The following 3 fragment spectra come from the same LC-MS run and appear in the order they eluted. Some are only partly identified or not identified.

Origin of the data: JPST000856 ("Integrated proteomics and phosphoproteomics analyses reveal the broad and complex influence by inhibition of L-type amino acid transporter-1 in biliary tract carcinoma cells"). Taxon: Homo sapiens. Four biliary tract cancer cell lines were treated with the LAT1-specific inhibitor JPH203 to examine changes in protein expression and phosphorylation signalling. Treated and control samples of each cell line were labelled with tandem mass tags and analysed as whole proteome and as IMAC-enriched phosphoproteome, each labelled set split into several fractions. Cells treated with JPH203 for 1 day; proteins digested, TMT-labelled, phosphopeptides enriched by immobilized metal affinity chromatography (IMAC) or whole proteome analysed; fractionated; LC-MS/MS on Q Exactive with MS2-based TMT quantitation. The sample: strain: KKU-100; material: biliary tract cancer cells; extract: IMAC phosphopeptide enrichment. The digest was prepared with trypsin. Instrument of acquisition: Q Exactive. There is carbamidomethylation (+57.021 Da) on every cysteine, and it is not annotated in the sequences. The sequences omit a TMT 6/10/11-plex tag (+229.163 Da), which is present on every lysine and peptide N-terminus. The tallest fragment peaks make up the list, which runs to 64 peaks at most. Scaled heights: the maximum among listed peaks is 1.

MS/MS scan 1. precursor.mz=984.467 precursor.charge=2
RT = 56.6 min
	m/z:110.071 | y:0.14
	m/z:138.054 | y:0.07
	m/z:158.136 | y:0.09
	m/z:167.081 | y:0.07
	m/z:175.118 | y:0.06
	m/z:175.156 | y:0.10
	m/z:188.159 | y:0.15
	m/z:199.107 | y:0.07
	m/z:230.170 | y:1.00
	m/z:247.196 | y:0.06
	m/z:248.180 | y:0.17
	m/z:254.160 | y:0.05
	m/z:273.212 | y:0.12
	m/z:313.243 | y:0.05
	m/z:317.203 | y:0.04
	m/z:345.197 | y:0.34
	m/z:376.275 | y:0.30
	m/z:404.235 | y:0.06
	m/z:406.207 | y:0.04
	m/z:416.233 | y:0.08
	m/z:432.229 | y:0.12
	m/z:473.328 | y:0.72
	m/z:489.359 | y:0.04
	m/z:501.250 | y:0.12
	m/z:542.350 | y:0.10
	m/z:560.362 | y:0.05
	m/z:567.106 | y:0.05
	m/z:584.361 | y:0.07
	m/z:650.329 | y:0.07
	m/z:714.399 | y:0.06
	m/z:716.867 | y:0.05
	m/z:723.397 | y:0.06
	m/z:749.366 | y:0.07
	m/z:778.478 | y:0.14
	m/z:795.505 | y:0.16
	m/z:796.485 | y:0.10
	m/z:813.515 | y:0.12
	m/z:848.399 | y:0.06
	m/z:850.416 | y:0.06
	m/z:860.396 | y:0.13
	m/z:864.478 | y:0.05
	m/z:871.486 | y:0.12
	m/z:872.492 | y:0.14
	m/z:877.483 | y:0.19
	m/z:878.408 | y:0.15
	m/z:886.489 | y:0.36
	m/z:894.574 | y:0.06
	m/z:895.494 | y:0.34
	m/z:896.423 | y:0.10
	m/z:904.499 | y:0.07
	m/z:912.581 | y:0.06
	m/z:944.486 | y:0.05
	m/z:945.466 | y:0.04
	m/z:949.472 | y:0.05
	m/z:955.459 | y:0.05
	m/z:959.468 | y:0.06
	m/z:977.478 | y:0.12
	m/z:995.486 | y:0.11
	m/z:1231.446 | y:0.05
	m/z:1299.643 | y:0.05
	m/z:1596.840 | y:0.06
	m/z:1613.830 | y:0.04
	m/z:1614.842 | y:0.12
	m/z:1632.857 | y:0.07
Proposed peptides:
- DSS[Phospho]FTEVPRS[Phospho]PK 50%
- DSSFT[Phospho]EVPRS[Phospho]PK 45%
Localization is not certain.
Peak labels, taking the likeliest candidate:
	m/z:110.071 | y:0.14 | id:?
	m/z:138.054 | y:0.07 | id:?
	m/z:158.136 | y:0.09 | id:?
	m/z:167.081 | y:0.07 | id:?
	m/z:175.118 | y:0.06 | id:?
	m/z:175.156 | y:0.10 | id:?
	m/z:188.159 | y:0.15 | id:?
	m/z:199.107 | y:0.07 | id:?
	m/z:230.170 | y:1.00 | id:cleaved tag
	m/z:247.196 | y:0.06 | id:?
	m/z:248.180 | y:0.17 | id:?
	m/z:254.160 | y:0.05 | id:?
	m/z:273.212 | y:0.12 | id:?
	m/z:313.243 | y:0.05 | id:?
	m/z:317.203 | y:0.04 | id:a1
	m/z:345.197 | y:0.34 | id:b1
	m/z:376.275 | y:0.30 | id:y1
	m/z:404.235 | y:0.06 | id:a2
	m/z:406.207 | y:0.04 | id:?
	m/z:416.233 | y:0.08 | id:?
	m/z:432.229 | y:0.12 | id:b2
	m/z:473.328 | y:0.72 | id:y2
	m/z:489.359 | y:0.04 | id:?
	m/z:501.250 | y:0.12 | id:b3-98
	m/z:542.350 | y:0.10 | id:y3-98
	m/z:560.362 | y:0.05 | id:?
	m/z:567.106 | y:0.05 | id:?
	m/z:584.361 | y:0.07 | id:?
	m/z:650.329 | y:0.07 | id:?
	m/z:714.399 | y:0.06 | id:?
	m/z:716.867 | y:0.05 | id:?
	m/z:723.397 | y:0.06 | id:?
	m/z:749.366 | y:0.07 | id:b5-98
	m/z:778.478 | y:0.14 | id:?
	m/z:795.505 | y:0.16 | id:y5-98
	m/z:796.485 | y:0.10 | id:?
	m/z:813.515 | y:0.12 | id:?
	m/z:848.399 | y:0.06 | id:?
	m/z:850.416 | y:0.06 | id:?
	m/z:860.396 | y:0.13 | id:?
	m/z:864.478 | y:0.05 | id:?
	m/z:871.486 | y:0.12 | id:?
	m/z:872.492 | y:0.14 | id:?
	m/z:877.483 | y:0.19 | id:?
	m/z:878.408 | y:0.15 | id:b6-98
	m/z:886.489 | y:0.36 | id:?
	m/z:894.574 | y:0.06 | id:y6-98
	m/z:895.494 | y:0.34 | id:?
	m/z:896.423 | y:0.10 | id:?
	m/z:904.499 | y:0.07 | id:?
	m/z:912.581 | y:0.06 | id:?
	m/z:944.486 | y:0.05 | id:?
	m/z:945.466 | y:0.04 | id:?
	m/z:949.472 | y:0.05 | id:?
	m/z:955.459 | y:0.05 | id:?
	m/z:959.468 | y:0.06 | id:?
	m/z:977.478 | y:0.12 | id:b7-98
	m/z:995.486 | y:0.11 | id:?
	m/z:1231.446 | y:0.05 | id:?
	m/z:1299.643 | y:0.05 | id:?
	m/z:1596.840 | y:0.06 | id:?
	m/z:1613.830 | y:0.04 | id:?
	m/z:1614.842 | y:0.12 | id:?
	m/z:1632.857 | y:0.07 | id:?

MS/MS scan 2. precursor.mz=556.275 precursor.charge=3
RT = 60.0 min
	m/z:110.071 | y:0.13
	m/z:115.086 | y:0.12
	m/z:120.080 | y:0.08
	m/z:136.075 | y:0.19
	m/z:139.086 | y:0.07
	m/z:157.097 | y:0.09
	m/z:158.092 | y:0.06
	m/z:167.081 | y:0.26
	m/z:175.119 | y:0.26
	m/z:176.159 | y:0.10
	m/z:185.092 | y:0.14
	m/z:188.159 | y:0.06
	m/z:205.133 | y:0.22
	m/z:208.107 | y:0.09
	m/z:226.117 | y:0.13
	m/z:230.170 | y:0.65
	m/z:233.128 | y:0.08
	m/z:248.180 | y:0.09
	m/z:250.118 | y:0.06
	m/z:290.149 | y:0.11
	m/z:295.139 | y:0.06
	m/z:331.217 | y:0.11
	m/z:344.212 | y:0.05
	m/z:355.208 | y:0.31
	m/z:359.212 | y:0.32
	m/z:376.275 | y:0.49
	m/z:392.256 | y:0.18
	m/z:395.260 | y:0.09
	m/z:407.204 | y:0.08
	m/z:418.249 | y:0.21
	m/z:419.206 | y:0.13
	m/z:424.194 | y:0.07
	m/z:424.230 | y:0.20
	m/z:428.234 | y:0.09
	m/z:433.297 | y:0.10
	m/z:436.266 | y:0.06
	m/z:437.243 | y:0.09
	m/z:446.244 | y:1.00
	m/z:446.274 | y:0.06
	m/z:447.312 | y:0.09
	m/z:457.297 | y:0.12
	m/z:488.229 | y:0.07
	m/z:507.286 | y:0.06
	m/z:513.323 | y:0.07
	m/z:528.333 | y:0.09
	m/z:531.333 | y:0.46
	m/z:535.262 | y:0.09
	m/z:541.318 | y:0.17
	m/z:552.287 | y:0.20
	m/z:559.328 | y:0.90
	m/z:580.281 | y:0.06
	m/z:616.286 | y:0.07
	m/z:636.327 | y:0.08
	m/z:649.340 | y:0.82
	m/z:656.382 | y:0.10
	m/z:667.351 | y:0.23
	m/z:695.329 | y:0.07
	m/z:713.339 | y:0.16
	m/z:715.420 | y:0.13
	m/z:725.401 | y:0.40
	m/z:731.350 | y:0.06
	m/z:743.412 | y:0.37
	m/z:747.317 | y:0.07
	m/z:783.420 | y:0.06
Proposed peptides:
- ESIPSLPQS[Phospho]PM[Oxidation]R 99%
Intensity explained: 57%
Bond coverage: 7 of 11
Order not fixed by the main ion series: L6-S9, P10-M11
Peak labels:
	m/z:110.071 | y:0.13 | id:?
	m/z:115.086 | y:0.12 | id:?
	m/z:120.080 | y:0.08 | id:?
	m/z:136.075 | y:0.19 | id:?
	m/z:139.086 | y:0.07 | id:?
	m/z:157.097 | y:0.09 | id:int. PS-28
	m/z:158.092 | y:0.06 | id:y1-17
	m/z:167.081 | y:0.26 | id:int. PS-18
	m/z:175.119 | y:0.26 | id:y1
	m/z:176.159 | y:0.10 | id:?
	m/z:185.092 | y:0.14 | id:int. PS
	m/z:188.159 | y:0.06 | id:?
	m/z:205.133 | y:0.22 | id:?
	m/z:208.107 | y:0.09 | id:?
	m/z:226.117 | y:0.13 | id:int. PQ
	m/z:230.170 | y:0.65 | id:cleaved tag
	m/z:233.128 | y:0.08 | id:?
	m/z:248.180 | y:0.09 | id:?
	m/z:250.118 | y:0.06 | id:?
	m/z:290.149 | y:0.11 | id:?
	m/z:295.139 | y:0.06 | id:?
	m/z:331.217 | y:0.11 | id:a1
	m/z:344.212 | y:0.05 | id:?
	m/z:355.208 | y:0.31 | id:y3-64
	m/z:359.212 | y:0.32 | id:b1
	m/z:376.275 | y:0.49 | id:?
	m/z:392.256 | y:0.18 | id:?
	m/z:395.260 | y:0.09 | id:?
	m/z:407.204 | y:0.08 | id:?
	m/z:418.249 | y:0.21 | id:a2
	m/z:419.206 | y:0.13 | id:y3
	m/z:424.194 | y:0.07 | id:?
	m/z:424.230 | y:0.20 | id:?
	m/z:428.234 | y:0.09 | id:b2-18
	m/z:433.297 | y:0.10 | id:?
	m/z:436.266 | y:0.06 | id:?
	m/z:437.243 | y:0.09 | id:?
	m/z:446.244 | y:1.00 | id:b2
	m/z:446.274 | y:0.06 | id:?
	m/z:447.312 | y:0.09 | id:?
	m/z:457.297 | y:0.12 | id:?
	m/z:488.229 | y:0.07 | id:y4-98
	m/z:507.286 | y:0.06 | id:?
	m/z:513.323 | y:0.07 | id:?
	m/z:528.333 | y:0.09 | id:?
	m/z:531.333 | y:0.46 | id:a3
	m/z:535.262 | y:0.09 | id:?
	m/z:541.318 | y:0.17 | id:b3-18
	m/z:552.287 | y:0.20 | id:?
	m/z:559.328 | y:0.90 | id:b3
	m/z:580.281 | y:0.06 | id:?
	m/z:616.286 | y:0.07 | id:y5-98
	m/z:636.327 | y:0.08 | id:?
	m/z:649.340 | y:0.82 | id:?
	m/z:656.382 | y:0.10 | id:b4
	m/z:667.351 | y:0.23 | id:?
	m/z:695.329 | y:0.07 | id:?
	m/z:713.339 | y:0.16 | id:y6-98
	m/z:715.420 | y:0.13 | id:a5
	m/z:725.401 | y:0.40 | id:b5-18
	m/z:731.350 | y:0.06 | id:?
	m/z:743.412 | y:0.37 | id:b5
	m/z:747.317 | y:0.07 | id:y6-64
	m/z:783.420 | y:0.06 | id:?

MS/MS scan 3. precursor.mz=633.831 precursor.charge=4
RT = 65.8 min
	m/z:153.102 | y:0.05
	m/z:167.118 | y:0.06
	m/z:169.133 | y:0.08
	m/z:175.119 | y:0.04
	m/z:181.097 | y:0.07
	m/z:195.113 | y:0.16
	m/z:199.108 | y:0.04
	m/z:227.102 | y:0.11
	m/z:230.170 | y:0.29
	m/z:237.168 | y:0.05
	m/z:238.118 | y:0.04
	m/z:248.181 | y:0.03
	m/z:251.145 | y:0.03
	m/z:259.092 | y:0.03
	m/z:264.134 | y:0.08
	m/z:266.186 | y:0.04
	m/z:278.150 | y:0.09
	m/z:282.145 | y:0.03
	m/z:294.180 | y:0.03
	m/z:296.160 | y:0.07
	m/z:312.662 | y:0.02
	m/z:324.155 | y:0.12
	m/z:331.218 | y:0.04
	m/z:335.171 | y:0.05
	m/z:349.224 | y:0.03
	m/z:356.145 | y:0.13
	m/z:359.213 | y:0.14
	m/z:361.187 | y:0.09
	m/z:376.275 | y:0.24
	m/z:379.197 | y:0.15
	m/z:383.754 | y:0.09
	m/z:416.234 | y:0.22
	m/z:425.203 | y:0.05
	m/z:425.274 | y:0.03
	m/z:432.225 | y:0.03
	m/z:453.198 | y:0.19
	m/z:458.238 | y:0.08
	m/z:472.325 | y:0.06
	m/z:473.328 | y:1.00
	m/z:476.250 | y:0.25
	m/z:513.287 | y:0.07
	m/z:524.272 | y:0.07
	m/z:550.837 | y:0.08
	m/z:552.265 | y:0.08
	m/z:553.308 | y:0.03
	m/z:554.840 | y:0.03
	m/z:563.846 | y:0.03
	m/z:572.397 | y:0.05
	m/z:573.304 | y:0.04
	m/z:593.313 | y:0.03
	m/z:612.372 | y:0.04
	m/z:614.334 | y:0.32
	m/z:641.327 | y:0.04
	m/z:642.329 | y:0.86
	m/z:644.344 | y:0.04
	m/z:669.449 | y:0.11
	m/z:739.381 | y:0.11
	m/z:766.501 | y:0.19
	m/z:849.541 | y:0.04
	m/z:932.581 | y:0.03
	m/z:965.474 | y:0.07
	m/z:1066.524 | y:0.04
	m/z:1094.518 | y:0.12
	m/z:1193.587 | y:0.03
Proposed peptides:
- EGPEPPEEVPPPTT[Phospho]PPVPK 98%
Intensity explained: 76%
Bond coverage: 13 of 18
Order not fixed by the main ion series: P6-E7, P10-T14
Peak labels:
	m/z:153.102 | y:0.05 | id:?
	m/z:167.118 | y:0.06 | id:int. PP-28
	m/z:169.133 | y:0.08 | id:?
	m/z:175.119 | y:0.04 | id:?
	m/z:181.097 | y:0.07 | id:int. PT-18
	m/z:195.113 | y:0.16 | id:int. PP
	m/z:199.108 | y:0.04 | id:int. PT
	m/z:227.102 | y:0.11 | id:int. PE
	m/z:230.170 | y:0.29 | id:cleaved tag
	m/z:237.168 | y:0.05 | id:y2(2+)
	m/z:238.118 | y:0.04 | id:?
	m/z:248.181 | y:0.03 | id:?
	m/z:251.145 | y:0.03 | id:?
	m/z:259.092 | y:0.03 | id:int. EE
	m/z:264.134 | y:0.08 | id:?
	m/z:266.186 | y:0.04 | id:?
	m/z:278.150 | y:0.09 | id:int. PPT-18
	m/z:282.145 | y:0.03 | id:?
	m/z:294.180 | y:0.03 | id:int. VPP
	m/z:296.160 | y:0.07 | id:int. PPT
	m/z:312.662 | y:0.02 | id:?
	m/z:324.155 | y:0.12 | id:int. PEP
	m/z:331.218 | y:0.04 | id:a1
	m/z:335.171 | y:0.05 | id:?
	m/z:349.224 | y:0.03 | id:?
	m/z:356.145 | y:0.13 | id:int. PEE
	m/z:359.213 | y:0.14 | id:b1
	m/z:361.187 | y:0.09 | id:?
	m/z:376.275 | y:0.24 | id:y1
	m/z:379.197 | y:0.15 | id:?
	m/z:383.754 | y:0.09 | id:y5(2+)
	m/z:416.234 | y:0.22 | id:b2
	m/z:425.203 | y:0.05 | id:?
	m/z:425.274 | y:0.03 | id:y6-98(2+)
	m/z:432.225 | y:0.03 | id:?
	m/z:453.198 | y:0.19 | id:int. EPPE
	m/z:458.238 | y:0.08 | id:?
	m/z:472.325 | y:0.06 | id:?
	m/z:473.328 | y:1.00 | id:y2
	m/z:476.250 | y:0.25 | id:?
	m/z:513.287 | y:0.07 | id:b3
	m/z:524.272 | y:0.07 | id:?
	m/z:550.837 | y:0.08 | id:?
	m/z:552.265 | y:0.08 | id:int. PPEEV
	m/z:553.308 | y:0.03 | id:?
	m/z:554.840 | y:0.03 | id:?
	m/z:563.846 | y:0.03 | id:?
	m/z:572.397 | y:0.05 | id:y3
	m/z:573.304 | y:0.04 | id:?
	m/z:593.313 | y:0.03 | id:?
	m/z:612.372 | y:0.04 | id:?
	m/z:614.334 | y:0.32 | id:a4
	m/z:641.327 | y:0.04 | id:?
	m/z:642.329 | y:0.86 | id:b4
	m/z:644.344 | y:0.04 | id:?
	m/z:669.449 | y:0.11 | id:y4
	m/z:739.381 | y:0.11 | id:b5
	m/z:766.501 | y:0.19 | id:y5
	m/z:849.541 | y:0.04 | id:y6-98
	m/z:932.581 | y:0.03 | id:?
	m/z:965.474 | y:0.07 | id:b7
	m/z:1066.524 | y:0.04 | id:a8
	m/z:1094.518 | y:0.12 | id:b8
	m/z:1193.587 | y:0.03 | id:b9